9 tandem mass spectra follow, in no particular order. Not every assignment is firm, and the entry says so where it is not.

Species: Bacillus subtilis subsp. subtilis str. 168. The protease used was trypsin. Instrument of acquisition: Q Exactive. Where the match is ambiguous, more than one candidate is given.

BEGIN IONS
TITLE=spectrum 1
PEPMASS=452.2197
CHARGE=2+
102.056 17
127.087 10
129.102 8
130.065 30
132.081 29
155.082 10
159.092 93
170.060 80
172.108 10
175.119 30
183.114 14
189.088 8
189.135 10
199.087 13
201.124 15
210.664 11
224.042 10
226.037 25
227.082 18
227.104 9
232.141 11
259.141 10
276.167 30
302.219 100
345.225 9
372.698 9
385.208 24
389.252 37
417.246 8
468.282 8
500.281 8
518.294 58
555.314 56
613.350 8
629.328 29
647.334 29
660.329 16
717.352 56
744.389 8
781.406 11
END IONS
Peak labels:
y1 189.135
y2 302.219
y3 417.246
y5 660.329
y6 717.352
y1-NH3 172.108
imm E 102.056
imm W 159.092
Matches:
* WGNEDLR(me) [90%]

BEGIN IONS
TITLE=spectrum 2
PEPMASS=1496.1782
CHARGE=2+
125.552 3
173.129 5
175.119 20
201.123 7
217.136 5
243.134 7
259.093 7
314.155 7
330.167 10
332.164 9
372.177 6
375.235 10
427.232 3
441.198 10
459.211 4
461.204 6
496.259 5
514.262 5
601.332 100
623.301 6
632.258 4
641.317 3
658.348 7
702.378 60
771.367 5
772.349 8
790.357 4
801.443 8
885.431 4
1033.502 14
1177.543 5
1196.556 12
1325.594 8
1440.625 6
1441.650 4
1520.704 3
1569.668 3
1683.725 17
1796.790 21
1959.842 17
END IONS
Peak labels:
y1 175.119
y3 375.235
y5 601.332
y6 702.378
y7 801.443
y9 1033.502
y10 1196.556
y11 1325.594
y12 1440.625
y13 1569.668
y14 1683.725
y15 1796.790
y16 1959.842
b3 332.164
b7 790.357
b3-H2O 314.155
b4-H2O 427.232
b7-H2O 772.349
b8-H2O 885.431
b10-H2O 1177.543
a2 217.136
internal-SL-CO 173.129
internal-SL 201.123
internal-LE 243.134
internal-EE 259.093
internal-SLE 330.167
internal-LEE 372.177
internal-MSLE 461.204
Matches:
* IMSLEESLEYLNEDEYCEVTPESIR [90%]

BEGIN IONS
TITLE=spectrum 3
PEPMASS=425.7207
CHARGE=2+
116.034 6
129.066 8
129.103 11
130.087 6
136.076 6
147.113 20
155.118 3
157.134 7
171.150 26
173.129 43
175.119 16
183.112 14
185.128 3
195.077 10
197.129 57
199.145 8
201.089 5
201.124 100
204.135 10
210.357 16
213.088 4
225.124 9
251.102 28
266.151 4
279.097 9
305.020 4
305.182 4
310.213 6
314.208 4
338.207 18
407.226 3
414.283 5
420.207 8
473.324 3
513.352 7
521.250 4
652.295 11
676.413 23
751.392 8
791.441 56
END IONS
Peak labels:
y1 147.113
y3 305.182
y4 420.207
y5 521.250
y6 652.295
b2 199.145
y1-H2O 129.103
y1-NH3 130.087
a2 171.150
Matches:
* VVMTN(deam)GTK [85%]

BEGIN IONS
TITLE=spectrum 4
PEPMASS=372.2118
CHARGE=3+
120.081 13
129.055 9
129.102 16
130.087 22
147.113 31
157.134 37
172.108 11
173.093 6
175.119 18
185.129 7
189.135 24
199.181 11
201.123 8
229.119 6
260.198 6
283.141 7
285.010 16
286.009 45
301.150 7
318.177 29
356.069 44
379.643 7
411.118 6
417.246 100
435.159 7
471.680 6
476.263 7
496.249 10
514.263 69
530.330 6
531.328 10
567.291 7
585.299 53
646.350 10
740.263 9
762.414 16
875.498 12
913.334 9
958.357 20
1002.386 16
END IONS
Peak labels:
y1 175.119
y2 318.177
y3 417.246
y4 530.330
b4 514.263
b5 585.299
y2-NH3 301.150
b4-H2O 496.249
b5-H2O 567.291
Matches:
* ERIDAIVE(me)R [55%]
* ERIDAIVER(me) [35%]

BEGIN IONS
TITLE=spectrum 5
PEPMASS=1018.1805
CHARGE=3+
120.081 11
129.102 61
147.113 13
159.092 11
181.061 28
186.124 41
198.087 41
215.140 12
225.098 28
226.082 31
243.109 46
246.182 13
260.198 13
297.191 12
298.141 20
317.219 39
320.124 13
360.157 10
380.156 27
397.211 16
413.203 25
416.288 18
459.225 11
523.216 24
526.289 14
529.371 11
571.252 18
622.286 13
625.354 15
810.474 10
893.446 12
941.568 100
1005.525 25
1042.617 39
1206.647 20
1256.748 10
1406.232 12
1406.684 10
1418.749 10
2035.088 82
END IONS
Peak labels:
y2 260.198
y3 317.219
y4 416.288
y5 529.371
y9 941.568
y10 1042.617
y12 1256.748
b2 243.109
b2-H2O 225.098
b2-NH3 226.082
b4-NH3 380.156
b5-NH3 523.216
b6-NH3 622.286
internal-GK 186.124
internal-TL 215.140
internal-PAK 297.191
internal-PGE[+14.0157] 298.141
internal-PGE[+14.0157]V 397.211
internal-PSLD 413.203
internal-PSLDL 526.289
internal-PGE[+14.0157]VC[+71.0371] 571.252
internal-PSLDLV 625.354
imm W 159.092
Matches:
* QNPGE[+14.0157]VC[+71.0371]PAKWEEGGETLTPSLDLVGKI [40%]

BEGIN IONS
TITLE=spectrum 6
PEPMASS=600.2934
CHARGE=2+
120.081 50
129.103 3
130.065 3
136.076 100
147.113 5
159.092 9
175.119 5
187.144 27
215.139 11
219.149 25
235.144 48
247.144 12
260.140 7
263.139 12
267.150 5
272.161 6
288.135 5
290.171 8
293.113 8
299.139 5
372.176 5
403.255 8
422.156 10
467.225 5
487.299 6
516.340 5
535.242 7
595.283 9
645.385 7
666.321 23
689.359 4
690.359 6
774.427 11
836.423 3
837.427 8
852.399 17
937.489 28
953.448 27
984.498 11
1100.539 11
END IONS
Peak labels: -
Matches: unassigned

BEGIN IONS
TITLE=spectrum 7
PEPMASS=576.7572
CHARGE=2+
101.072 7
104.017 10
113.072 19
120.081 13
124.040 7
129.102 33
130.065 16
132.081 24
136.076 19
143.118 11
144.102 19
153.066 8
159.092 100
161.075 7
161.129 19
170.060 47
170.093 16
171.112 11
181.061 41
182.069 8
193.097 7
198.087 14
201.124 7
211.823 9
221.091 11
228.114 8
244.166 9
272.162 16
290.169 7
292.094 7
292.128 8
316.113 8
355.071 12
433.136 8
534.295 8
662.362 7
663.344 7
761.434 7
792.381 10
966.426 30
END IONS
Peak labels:
y1 161.129
y2 290.169
y4 534.295
y5 663.344
y6 792.381
y7 966.426
y1-H2O 143.118
y1-NH3 144.102
y2-H2O 272.162
internal-C[+71.0371]EE 433.136
imm W 159.092
Matches:
* WC[+71.0371]EEMLEK[+14.0157] [35%]
* WC[+71.0371]EEMLE[+14.0157]K [5%]

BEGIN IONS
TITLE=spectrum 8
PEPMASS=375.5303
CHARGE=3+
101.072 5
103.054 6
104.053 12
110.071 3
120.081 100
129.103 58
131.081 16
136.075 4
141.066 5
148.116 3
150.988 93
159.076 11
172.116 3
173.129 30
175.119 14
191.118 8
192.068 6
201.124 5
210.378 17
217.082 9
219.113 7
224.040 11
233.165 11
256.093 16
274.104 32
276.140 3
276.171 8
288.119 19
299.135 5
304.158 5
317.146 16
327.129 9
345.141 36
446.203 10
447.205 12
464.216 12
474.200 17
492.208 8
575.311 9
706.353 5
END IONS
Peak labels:
y1 175.119
y2 304.158
y4 575.311
y5 706.353
a2 233.165
imm M 104.053
imm F 120.081
Matches:
* FISAMKE(me)ER [40%]
* FISAMKEE(me)R [5%]

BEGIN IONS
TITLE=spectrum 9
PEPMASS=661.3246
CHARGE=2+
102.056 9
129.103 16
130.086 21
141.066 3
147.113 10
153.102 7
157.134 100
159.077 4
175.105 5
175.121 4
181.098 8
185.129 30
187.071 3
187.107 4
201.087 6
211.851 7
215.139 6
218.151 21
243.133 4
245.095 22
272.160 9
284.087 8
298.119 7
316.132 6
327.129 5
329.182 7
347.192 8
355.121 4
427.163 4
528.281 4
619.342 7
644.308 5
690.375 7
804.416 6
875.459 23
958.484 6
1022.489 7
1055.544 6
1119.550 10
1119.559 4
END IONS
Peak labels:
y1 175.121
y5 619.342
y6 690.375
y7 804.416
y8 875.459
y9 1022.489
y10 1119.550
y10-CH4SO 1055.544
a2 175.105
a3 272.160
Matches:
* TTPM(ox)ANASTIE(me)R [85%]